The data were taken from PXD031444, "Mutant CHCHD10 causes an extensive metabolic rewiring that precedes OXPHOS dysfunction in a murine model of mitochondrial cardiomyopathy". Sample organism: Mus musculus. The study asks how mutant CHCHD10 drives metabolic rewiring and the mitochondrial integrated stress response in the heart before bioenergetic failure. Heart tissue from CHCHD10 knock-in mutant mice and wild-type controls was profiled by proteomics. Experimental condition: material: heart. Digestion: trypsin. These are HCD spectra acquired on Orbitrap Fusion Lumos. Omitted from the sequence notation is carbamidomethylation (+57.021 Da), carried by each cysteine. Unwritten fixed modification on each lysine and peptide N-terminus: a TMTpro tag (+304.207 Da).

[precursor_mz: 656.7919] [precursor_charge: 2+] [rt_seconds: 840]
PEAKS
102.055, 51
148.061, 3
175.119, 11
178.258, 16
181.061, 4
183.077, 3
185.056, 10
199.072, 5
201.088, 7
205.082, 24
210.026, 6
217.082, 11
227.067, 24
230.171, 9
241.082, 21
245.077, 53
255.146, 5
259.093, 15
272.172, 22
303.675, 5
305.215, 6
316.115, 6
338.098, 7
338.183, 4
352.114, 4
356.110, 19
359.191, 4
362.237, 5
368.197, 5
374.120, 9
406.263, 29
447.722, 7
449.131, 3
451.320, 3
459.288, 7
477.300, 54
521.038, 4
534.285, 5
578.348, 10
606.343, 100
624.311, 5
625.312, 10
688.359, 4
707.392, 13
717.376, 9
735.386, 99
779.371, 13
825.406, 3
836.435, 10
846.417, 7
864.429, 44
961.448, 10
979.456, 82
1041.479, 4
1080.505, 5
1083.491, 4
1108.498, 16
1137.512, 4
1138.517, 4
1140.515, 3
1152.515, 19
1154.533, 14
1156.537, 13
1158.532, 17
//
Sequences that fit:
* TAEEEDEAD [99%]
Mods: only the fixed ones
Monoisotopic mass: 1311.5639 Da
Share of listed intensity explained: 74%
Cleavages seen: 7 of 8
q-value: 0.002
Protein's organism: Mus musculus
Observed mass: 1311.569 Da
Peptide ends: one end was not made by the enzyme
Order not fixed by the main ion series: A8-D9
Assigned peaks:
102.055: imm. E
183.077: int. AE-H2O
201.088: int. AE
205.082: y2
217.082: int. ED-CO
227.067: int. ED-H2O
241.082: int. EE-H2O
245.077: int. ED
259.093: int. EE
305.215: intact tag
316.115: y3-H2O
356.110: int. EED-H2O
374.120: int. EED
406.263: b1
459.288: b2-H2O
477.300: b2
578.348: a3
606.343: b3
707.392: a4
717.376: b4-H2O
735.386: b4
836.435: a5
846.417: b5-H2O
864.429: b5
961.448: b6-H2O
979.456: b6
1080.505: a7
1108.498: b7